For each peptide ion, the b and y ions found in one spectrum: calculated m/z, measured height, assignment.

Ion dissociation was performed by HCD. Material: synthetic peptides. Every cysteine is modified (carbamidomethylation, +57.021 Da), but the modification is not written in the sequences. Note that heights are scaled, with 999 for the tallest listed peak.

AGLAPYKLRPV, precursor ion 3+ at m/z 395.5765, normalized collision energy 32
129.0659:119 b2
215.1390:120 y2
242.1499:113 b3
306.7132:39 y5²⁺
371.2401:111 y3
388.2449:142 y6²⁺
436.7713:944 y7²⁺
472.2898:336 y8²⁺
484.3242:483 y4
557.3426:107 y10²⁺
612.4191:737 y5
775.4825:728 y6
872.5353:999 y7
943.5724:171 y8

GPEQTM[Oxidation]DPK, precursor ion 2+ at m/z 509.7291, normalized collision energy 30
147.1128:128 y1
155.0815:266 b2
244.1656:999 y2
284.1241:140 b3
359.1925:34 y3
412.1827:58 b4
481.2184:114 y8²⁺
506.2279:63 y4
513.2303:31 b5
607.2756:221 y5
735.3342:199 y6
775.2927:195 b7
864.3768:205 y7

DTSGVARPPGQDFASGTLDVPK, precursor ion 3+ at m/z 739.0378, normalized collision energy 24
147.1128:15 y1
217.0819:275 b2
244.1656:267 y2
304.1139:15 b3
343.2340:60 y3
361.1354:141 b4
408.7267:9 y8²⁺
441.2274:7 b9²⁺
444.2453:9 y9²⁺
458.2609:19 y4
460.2038:200 b5
517.7795:19 y10²⁺
531.2409:49 b6
533.7675:23 b11²⁺
571.3450:24 y5
575.2930:6 y11²⁺
591.2809:33 b12²⁺
639.3223:6 y12²⁺
664.8151:79 b13²⁺
672.3926:23 y6
687.3420:235 b7
700.3337:77 b14²⁺
716.3594:10 y14²⁺
729.4141:127 y7
743.8497:27 b15²⁺
764.8857:294 y15²⁺
772.3604:6 b16²⁺
784.3948:4 b8
816.4462:262 y8
822.8843:11 b17²⁺
842.9363:203 y16²⁺
878.4548:999 y17²⁺
887.4833:170 y9
927.9891:162 y18²⁺
936.9398:10 b19²⁺
938.4690:11 b10
956.4998:387 y19²⁺
1000.0158:588 y20²⁺
1034.5516:42 y10
1066.5276:19 b11
1149.5786:34 y11
1181.5546:38 b12
1328.6229:5 b13
1528.7642:9 y15
1757.8453:8 b18

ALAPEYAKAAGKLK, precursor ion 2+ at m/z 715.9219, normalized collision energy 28
185.1284:189 b2
256.1656:92 b3
260.1969:50 y2
353.2183:5 b4
388.2918:7 y3
445.3133:21 y4
475.2951:19 y9²⁺
482.2609:8 b5
516.3504:21 y5
539.8164:15 y10²⁺
586.3271:5 b12²⁺
587.3875:43 y6
588.3428:999 y11²⁺
623.8613:418 y12²⁺
642.8691:42 b13²⁺
645.3243:15 b6
680.4034:30 y13²⁺
786.5196:53 y8
844.4564:6 b8
915.4935:13 b9
949.5829:58 y9
986.5306:11 b10
1043.5520:6 b11
1078.6255:25 y10
1171.6470:16 b12
1175.6783:196 y11
1246.7155:39 y12
1284.7311:13 b13

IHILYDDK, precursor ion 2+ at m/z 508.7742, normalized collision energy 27
147.1128:92 y1
251.1503:888 b2
262.1397:491 y2
364.2343:337 b3
377.1667:72 y3
452.2322:933 y7²⁺
477.3184:74 b4
540.2300:158 y4
640.3817:32 b5
653.3141:399 y5
755.4086:166 b6
766.3981:999 y6
870.4356:44 b7
903.4570:61 y7

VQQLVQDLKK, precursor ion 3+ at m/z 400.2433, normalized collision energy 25
147.1128:338 y1
194.6496:104 y3²⁺
228.1343:755 b2
252.1630:22 y4²⁺
275.2078:188 y2
316.1923:115 y5²⁺
356.1928:473 b3
365.7265:258 y6²⁺
388.2918:276 y3
422.2686:289 y7²⁺
469.2769:630 b4
486.2979:553 y8²⁺
503.3188:566 y4
550.3271:452 y9²⁺
568.3453:93 b5
631.3774:999 y5
696.4039:20 b6
730.4457:591 y6
843.5298:234 y7
971.5884:17 y8

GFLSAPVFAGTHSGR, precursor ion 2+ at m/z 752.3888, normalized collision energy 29
175.1190:9 y1
205.0972:133 b2
232.1404:16 y2
318.1812:123 b3
319.1725:42 y3
343.1725:3 y7²⁺
405.2133:74 b4
416.7067:42 y8²⁺
456.2314:38 y4
466.2408:15 y9²⁺
476.2504:71 b5
514.7672:425 y10²⁺
550.2858:110 y11²⁺
557.2791:22 y5
573.3031:11 b6
593.8018:82 y12²⁺
614.3005:139 y6
650.3439:60 y13²⁺
672.3715:7 b7
685.3376:130 y7
723.8781:4 y14²⁺
819.4399:5 b8
832.4060:171 y8
890.4771:4 b9
931.4744:46 y9
1028.5272:999 y10
1048.5463:1 b11
1099.5643:109 y11
1185.6051:4 b12
1186.5963:154 y12
1272.6372:2 b13
1299.6804:17 y13
1329.6586:1 b14

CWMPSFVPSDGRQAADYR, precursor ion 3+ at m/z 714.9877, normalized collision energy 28
175.1190:28 y1
338.1823:250 y2
347.1172:364 b2
468.7359:43 y8²⁺
478.1577:144 b3
618.2918:83 y11²⁺
667.8260:12 y12²⁺
741.3602:28 y13²⁺
784.8762:50 y14²⁺
833.4026:999 y15²⁺
898.9229:280 y16²⁺
936.4646:29 y8
991.9625:14 y17²⁺

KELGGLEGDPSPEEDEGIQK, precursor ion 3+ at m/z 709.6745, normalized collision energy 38
147.1128:414 y1
258.1448:491 b2
275.1714:258 y2
371.2289:234 b3
445.2769:279 y4
522.7458:482 y9²⁺
574.3195:283 y5
598.3559:247 b6
689.3464:268 y6
727.3985:101 b7
818.3890:324 y7
899.4469:999 b9
947.4316:322 y8
1044.4844:543 y9
1083.5317:118 b11

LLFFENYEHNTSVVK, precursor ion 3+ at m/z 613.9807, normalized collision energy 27
147.1128:90 y1
227.1754:223 b2
246.1812:48 y2
374.2438:28 b3
595.7936:72 y10²⁺
660.3149:132 y11²⁺
733.8492:299 y12²⁺
784.4312:56 y7
807.3834:999 y13²⁺
863.9254:175 y14²⁺
913.4738:38 y8
1076.5371:33 y9
1319.6227:22 y11

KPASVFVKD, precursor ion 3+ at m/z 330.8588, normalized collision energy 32
226.1550:164 b2
262.1397:999 y2
297.1921:156 b3
361.2082:280 y3
384.2242:619 b4
483.2926:202 b5
508.2766:135 y4

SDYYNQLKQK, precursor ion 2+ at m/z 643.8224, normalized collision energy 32
147.1128:347 y1
203.0663:464 b2
275.1714:337 y2
366.1296:756 b3
379.7296:61 y6²⁺
403.2664:518 y3
461.2613:285 y7²⁺
516.3504:324 y4
529.1929:67 b4
542.7929:867 y8²⁺
600.3064:194 y9²⁺
643.2358:62 b5
758.4519:999 y6
771.2944:115 b6
884.3785:87 b7
921.5153:740 y7
1012.4734:10 b8
1084.5786:250 y8
1140.5320:87 b9
1199.6055:15 y9